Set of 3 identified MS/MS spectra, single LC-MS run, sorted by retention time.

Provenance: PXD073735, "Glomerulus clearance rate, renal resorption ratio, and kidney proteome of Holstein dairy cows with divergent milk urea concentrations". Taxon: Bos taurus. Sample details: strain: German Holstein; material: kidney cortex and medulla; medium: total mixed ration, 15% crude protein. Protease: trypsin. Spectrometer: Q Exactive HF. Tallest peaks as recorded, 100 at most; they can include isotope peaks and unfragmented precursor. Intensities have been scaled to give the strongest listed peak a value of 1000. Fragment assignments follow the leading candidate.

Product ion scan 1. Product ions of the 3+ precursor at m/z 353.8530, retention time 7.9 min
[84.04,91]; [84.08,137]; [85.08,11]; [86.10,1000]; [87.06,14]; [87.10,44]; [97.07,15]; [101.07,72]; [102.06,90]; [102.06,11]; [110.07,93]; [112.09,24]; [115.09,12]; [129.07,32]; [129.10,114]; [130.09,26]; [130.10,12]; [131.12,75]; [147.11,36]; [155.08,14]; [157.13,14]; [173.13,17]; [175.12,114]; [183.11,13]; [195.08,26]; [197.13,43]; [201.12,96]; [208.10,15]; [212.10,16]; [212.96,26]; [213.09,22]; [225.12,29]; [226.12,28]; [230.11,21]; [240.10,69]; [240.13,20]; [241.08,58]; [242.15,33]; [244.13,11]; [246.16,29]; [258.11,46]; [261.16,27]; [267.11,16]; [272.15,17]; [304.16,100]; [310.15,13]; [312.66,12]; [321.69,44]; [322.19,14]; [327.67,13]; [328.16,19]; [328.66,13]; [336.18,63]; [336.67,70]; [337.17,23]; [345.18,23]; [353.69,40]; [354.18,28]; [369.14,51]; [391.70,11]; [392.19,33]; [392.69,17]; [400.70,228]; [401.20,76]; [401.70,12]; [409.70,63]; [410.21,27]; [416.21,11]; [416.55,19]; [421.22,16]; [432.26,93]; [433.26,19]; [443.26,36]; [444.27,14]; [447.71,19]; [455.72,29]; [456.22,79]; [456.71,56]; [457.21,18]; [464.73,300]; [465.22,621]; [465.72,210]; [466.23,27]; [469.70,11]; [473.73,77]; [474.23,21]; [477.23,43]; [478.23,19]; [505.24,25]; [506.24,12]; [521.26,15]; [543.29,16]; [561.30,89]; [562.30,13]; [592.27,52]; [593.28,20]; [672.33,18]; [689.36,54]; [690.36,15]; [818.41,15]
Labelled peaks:
mz,ion
175.12,y1+ +R
304.16,y2+ +E
432.26,y3+ +K
561.30,y4+ +E
689.36,y5+ +Q
345.18,y5++
409.70,y6++ +E
473.73,y7++ +Q
242.15,b2+ +LQ
543.29,y4-H2O+
272.15,y4-H2O++
672.33,y5-NH3+
336.18,y5-H2O++
336.67,y5-NH3++
400.70,y6-H2O++
464.73,y7-H2O++
465.22,y7-NH3++
225.12,b2-NH3+
230.11,int(QE-CO)
240.10,int(QE-H2O)
258.11,int(QE)
84.04,immonium E-H2O
84.08,immonium K-NH3
86.10,immonium L/I
101.07,immonium Q
102.06,immonium E
112.09,immonium R-NH3
85.08,immonium K-NH3 isotope
87.10,immonium L/I isotope
337.17,y5-NH3++ isotope
401.20,y6-H2O++ isotope
401.70,y6-H2O++ 2nd isotope
410.21,y6++ isotope
433.26,y3+ isotope
465.72,y7-NH3++ isotope
466.23,y7-NH3++ 2nd isotope
474.23,y7++ isotope
562.30,y4+ isotope
690.36,y5+ isotope
Assignment: LQEQEKER
Estimated probability: 99%
Modified residues: none; Precursor error: +1.4 ppm; Intensity explained: 70%; Cleavages seen: 7 of 7; From protein: Hepatocyte growth factor-regulated tyrosine kinase substrate (HGS, Q0V8S0); Neutral mass: 1058.537 Da

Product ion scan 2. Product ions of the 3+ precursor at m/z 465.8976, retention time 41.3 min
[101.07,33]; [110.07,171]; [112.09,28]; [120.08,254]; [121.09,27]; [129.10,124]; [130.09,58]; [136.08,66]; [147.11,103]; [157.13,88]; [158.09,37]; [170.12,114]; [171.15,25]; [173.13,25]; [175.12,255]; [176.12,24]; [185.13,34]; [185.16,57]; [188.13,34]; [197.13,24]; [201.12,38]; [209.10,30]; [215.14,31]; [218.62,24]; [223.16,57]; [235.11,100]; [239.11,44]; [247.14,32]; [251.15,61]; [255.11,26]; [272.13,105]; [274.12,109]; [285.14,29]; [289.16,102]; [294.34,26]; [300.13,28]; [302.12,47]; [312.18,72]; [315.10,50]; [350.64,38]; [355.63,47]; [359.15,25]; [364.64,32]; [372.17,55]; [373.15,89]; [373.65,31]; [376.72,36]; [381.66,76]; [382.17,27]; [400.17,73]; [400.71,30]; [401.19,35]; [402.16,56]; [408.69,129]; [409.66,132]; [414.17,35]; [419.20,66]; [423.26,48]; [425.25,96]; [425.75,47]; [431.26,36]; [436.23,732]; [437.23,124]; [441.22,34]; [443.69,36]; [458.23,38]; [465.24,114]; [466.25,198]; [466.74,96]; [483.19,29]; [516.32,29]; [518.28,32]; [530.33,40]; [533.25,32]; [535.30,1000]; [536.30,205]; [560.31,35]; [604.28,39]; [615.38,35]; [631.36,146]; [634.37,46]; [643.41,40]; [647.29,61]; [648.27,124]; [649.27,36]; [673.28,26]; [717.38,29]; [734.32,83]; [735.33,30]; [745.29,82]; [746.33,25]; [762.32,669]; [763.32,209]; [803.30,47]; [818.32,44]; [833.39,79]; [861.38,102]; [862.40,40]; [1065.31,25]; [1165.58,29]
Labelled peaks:
mz,ion
175.12,y1+ +R
289.16,y2+ +N
436.23,y3+ +F
218.62,y3++
535.30,y4+ +V
634.37,y5+ +V
419.20,b3+ +DFR
648.27,b5+ +DN
762.32,b6+ +N
381.66,b6++
861.38,b7+ +V
158.09,y1-NH3+
272.13,y2-NH3+
401.19,b3-H2O+
745.29,b6-NH3+
373.15,b6-NH3++
235.11,a2+
734.32,a6+
833.39,a7+
247.14,int(VF)
533.25,int(FRDN)
112.09,immonium R-NH3
120.08,immonium F
121.09,immonium F isotope
373.65,b6-NH3++ isotope
382.17,b6++ isotope
437.23,y3+ isotope
536.30,y4+ isotope
649.27,b5+ isotope
735.33,a6+ isotope
763.32,b6+ isotope
Assignment: DFRDNNVVFNR
Estimated probability: 99%
Modified residues: none; Precursor error: +1.3 ppm; Intensity explained: 56%; Cleavages seen: 7 of 10; Neutral mass: 1394.671 Da
Apparently also in the isolation window: DWAHYLK, 2+, precursor 466.74. Ions: y1+ 147.11, b2+ 302.12, y3+ 423.26, y4+ 560.31, y5+ 631.36, b5+ 673.28

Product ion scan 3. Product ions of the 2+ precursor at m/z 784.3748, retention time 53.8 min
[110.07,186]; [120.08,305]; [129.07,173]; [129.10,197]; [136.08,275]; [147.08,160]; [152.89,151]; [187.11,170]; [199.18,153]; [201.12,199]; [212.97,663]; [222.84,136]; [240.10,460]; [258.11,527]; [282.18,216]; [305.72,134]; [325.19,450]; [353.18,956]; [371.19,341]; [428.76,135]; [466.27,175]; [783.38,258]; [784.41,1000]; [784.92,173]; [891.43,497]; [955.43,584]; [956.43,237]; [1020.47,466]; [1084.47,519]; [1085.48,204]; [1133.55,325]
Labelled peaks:
mz,ion
955.43,y8+
1084.47,y9+ +E
258.11,b2+ +EQ
371.19,b3+ +L
891.43,y8-CH4SO+
1020.47,y9-CH4SO+
240.10,b2-H2O+
353.18,b3-H2O+
466.27,b4-H2O+
201.12,int(TV)
120.08,immonium F
956.43,y8+ isotope
1085.48,y9+ isotope
Assignment: EQLLEGDFTVNM(+15.99)R
Estimated probability: 90%
Modified residues: oxidation on M12; Precursor error: +0.2 ppm; Intensity explained: 52%; Cleavages seen: 4 of 12; From protein: TBC1 domain family member 13 (TBC1D13, A0AAA9SJI3); Neutral mass: 1566.735 Da